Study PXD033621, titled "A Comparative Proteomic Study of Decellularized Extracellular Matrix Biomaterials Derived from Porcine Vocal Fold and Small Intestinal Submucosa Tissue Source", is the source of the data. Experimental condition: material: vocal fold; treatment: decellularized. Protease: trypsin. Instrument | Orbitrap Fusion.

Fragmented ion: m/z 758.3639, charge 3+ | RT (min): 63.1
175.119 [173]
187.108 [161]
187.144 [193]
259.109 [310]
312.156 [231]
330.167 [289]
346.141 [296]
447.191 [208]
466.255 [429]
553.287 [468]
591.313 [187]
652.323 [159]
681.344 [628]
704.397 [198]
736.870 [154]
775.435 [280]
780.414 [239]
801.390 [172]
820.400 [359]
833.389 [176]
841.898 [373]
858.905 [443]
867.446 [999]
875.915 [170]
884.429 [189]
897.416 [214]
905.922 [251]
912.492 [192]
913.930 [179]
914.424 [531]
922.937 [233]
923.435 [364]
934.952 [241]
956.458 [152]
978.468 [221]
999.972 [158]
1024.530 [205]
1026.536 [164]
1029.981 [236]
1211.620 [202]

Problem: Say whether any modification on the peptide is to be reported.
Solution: Nope.

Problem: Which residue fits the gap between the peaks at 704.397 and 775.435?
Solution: Difference 71.038, in line with alanine (A) (residue mass 71.037).

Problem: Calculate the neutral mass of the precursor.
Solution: 2272.070 Da; that is (m/z − 1.00728) times 3.

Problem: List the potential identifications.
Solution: LTDVQDENFNANHALSSLER [very high]

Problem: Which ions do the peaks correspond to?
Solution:
* 175.119 = y1
* 591.313 = y5
* 704.397 = y6
* 775.435 = y7
* 912.492 = y8
* 1026.536 = y9
* 1211.620 = y11
* 736.870 = y13²⁺
* 801.390 = y14²⁺
* 858.905 = y15²⁺
* 922.937 = y16²⁺
* 1029.981 = y18²⁺
* 330.167 = b3
* 841.898 = b15²⁺
* 913.930 = y16-H2O²⁺
* 914.424 = y16-NH3²⁺
* 312.156 = b3-H2O
* 833.389 = b15-NH3²⁺
* 187.144 = a2
* 923.435 = y16²⁺ isotope

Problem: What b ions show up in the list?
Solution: b3 and b15.